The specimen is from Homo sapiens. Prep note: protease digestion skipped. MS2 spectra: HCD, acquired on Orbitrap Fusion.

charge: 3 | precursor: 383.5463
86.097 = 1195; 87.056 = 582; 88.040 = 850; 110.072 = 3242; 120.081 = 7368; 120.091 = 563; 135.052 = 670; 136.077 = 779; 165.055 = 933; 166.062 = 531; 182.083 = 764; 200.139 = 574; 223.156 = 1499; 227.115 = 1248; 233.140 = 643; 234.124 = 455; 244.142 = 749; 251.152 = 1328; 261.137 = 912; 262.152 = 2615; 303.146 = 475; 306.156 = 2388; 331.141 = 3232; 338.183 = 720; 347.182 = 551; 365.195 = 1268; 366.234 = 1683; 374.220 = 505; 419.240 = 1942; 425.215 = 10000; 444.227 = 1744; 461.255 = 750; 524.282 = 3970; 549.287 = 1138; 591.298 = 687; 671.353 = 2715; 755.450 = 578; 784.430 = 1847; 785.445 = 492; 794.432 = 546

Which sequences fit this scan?
NIHIFVSRY [0.99]

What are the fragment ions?
ion	m/z
Imm-L/I	86.097
a1+	87.056
Imm-H	110.072
Imm-F	120.081
Imm-Y	136.077
y1+	182.083
a2+	200.139
int(IH-CO)	223.156
int(SR)	244.142
int(IH)	251.152
y6+++	262.152
y2+	338.183
b3-H2O+	347.182
b3+	365.195
y3+	425.215
y7++	461.255
y4+	524.282
y5+	671.353
y6+	784.430
b7-NH3+	794.432